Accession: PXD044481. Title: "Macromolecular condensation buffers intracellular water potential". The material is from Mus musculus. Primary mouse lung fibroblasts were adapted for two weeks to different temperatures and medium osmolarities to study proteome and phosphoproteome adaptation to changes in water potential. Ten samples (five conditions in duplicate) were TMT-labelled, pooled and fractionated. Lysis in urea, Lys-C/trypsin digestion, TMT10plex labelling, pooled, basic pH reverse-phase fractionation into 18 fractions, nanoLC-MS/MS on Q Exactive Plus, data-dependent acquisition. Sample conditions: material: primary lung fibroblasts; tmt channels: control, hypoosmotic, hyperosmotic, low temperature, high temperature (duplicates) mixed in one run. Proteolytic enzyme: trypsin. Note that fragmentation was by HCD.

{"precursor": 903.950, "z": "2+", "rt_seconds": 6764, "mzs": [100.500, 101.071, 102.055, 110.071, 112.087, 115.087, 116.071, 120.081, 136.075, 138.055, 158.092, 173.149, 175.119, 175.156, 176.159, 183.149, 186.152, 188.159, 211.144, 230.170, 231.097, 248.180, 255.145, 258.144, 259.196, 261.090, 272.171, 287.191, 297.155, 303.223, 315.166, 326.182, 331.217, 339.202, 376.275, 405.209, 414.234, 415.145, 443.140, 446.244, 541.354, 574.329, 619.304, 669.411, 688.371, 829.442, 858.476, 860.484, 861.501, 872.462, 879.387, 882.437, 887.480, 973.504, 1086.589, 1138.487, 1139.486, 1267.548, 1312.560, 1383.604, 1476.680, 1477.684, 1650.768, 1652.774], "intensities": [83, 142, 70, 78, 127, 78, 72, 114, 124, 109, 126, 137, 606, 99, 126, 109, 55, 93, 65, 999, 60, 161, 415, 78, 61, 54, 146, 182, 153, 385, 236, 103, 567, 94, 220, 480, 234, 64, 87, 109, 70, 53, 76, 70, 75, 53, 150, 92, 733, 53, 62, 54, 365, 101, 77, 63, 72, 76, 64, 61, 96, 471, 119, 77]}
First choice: [TMT6plex]-TPLQC[Carbamidomethyl]VMEVDTER
How sure: 99%
Next best: none close
Modifications: a TMT 6/10/11-plex tag on the N-terminus and carbamidomethylation on C5
Molecular formula: C72[13C]4H128N19[15N]O26S2
Monoisotopic mass: 1805.8855 Da
Matched intensity: 40%
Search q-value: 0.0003
Protein match: ATP-binding cassette sub-family F member 2 (Abcf2, Q99LE6)
Location: 162-174
Species: Mus musculus
Neutral mass: 1805.885 Da
Peak labels:
immonium Q	101.071
immonium E	102.055
immonium R-17	112.087
y1-17	158.092
y1	175.119
whole tag	230.170
a1	303.223
b1	331.217
PLQ internal	339.202
y3	405.209
b3	541.354
y5	619.304
b4	669.411
b5	829.442
y7	879.387
y9	1138.487
y9 M+1	1139.486
y12	1476.680